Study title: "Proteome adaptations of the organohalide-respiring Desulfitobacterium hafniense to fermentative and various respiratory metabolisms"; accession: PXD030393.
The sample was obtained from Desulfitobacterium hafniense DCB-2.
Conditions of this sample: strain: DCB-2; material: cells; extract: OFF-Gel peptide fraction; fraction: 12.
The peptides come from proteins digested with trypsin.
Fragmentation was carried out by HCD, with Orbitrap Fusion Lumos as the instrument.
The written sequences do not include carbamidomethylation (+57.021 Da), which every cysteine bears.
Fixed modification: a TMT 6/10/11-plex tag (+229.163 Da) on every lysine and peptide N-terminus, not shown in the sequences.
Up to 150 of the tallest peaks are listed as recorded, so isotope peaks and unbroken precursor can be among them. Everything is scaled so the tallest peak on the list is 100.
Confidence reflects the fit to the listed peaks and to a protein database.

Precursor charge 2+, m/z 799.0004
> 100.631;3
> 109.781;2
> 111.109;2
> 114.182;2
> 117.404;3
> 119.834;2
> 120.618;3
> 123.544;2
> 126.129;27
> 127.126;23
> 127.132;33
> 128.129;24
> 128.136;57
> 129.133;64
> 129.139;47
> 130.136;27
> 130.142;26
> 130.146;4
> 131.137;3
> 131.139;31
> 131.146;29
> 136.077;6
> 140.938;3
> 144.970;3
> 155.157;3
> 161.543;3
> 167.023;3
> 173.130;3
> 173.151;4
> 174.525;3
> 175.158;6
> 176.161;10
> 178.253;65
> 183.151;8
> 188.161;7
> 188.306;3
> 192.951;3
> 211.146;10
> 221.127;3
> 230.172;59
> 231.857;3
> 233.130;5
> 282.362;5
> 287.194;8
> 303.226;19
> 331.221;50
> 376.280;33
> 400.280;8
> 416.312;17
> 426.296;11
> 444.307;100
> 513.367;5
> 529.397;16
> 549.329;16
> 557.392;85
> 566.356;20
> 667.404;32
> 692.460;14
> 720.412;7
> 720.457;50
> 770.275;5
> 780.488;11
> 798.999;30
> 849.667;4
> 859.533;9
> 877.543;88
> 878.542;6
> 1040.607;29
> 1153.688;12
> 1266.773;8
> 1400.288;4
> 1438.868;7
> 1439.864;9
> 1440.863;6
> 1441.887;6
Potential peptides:
  TLIYPLTW(+3.99)K, probability 90%
Formula: C72[13C]8H127N13[15N]2O18; Calculated mass: 1595.9693 Da; Mass error: +10.6 ppm; Bonds covered: 8 of 8; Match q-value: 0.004; Neutral mass: 1595.986 Da; Order not fixed by the main ion series: none
Peak identities: reporter ion = 126.129, reporter ion = 127.126, reporter ion = 127.132, reporter ion = 128.129, reporter ion = 128.136, reporter ion = 129.133, reporter ion = 129.139, reporter ion = 130.136, reporter ion = 130.142, reporter ion = 130.146, reporter ion = 131.137, reporter ion = 131.139, reporter ion = 131.146, Imm-Y = 136.077, int PL-CO = 183.151, int PL = 211.146, whole tag = 230.172, a1 = 303.226, b1 = 331.221, y1 = 376.280, a2 = 416.312, b2-H2O = 426.296, b2 = 444.307, a3 = 529.397, y2-NH3 = 549.329, b3 = 557.392, y2 = 566.356, y3 = 667.404, a4 = 692.460, b4 = 720.457, y4 = 780.488, precursor++ = 798.999, y5-H2O = 859.533, y5 = 877.543, y5 isotope = 878.542, y6 = 1040.607, y7 = 1153.688, y8 = 1266.773